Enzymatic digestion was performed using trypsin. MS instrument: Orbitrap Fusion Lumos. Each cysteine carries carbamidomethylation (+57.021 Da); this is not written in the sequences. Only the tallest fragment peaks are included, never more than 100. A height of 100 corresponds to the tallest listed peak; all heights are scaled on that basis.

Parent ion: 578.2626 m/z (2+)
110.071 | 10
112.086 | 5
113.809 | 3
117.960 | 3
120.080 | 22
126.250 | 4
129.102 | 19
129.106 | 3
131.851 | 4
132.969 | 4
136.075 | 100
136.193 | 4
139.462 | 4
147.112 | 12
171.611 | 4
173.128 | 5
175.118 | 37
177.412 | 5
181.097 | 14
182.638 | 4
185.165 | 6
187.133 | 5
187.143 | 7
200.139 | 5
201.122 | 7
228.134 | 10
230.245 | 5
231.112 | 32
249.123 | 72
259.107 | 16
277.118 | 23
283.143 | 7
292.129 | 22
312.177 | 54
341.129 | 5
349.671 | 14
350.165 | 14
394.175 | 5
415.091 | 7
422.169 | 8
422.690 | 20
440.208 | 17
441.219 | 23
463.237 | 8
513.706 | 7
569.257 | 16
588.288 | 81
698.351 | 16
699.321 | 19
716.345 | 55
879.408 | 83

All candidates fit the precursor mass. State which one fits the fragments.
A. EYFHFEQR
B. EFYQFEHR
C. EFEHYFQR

EFYQFEHR, choice B.

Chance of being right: 99%
Peak annotations: 110.071 -> Imm-H, 112.086 -> Imm-R-NH3, 120.080 -> Imm-F, 136.075 -> Imm-Y, 175.118 -> y1, 249.123 -> a2, 259.107 -> b2-H2O, 277.118 -> b2, 292.129 -> internal YQ, 312.177 -> y2, 349.671 -> y5-H2O^2, 350.165 -> y5-NH3^2, 422.169 -> b3-H2O, 440.208 -> y6^2, 441.219 -> y3, 569.257 -> parent-H2O^2, 588.288 -> y4, 699.321 -> y5-NH3, 716.345 -> y5, 879.408 -> y6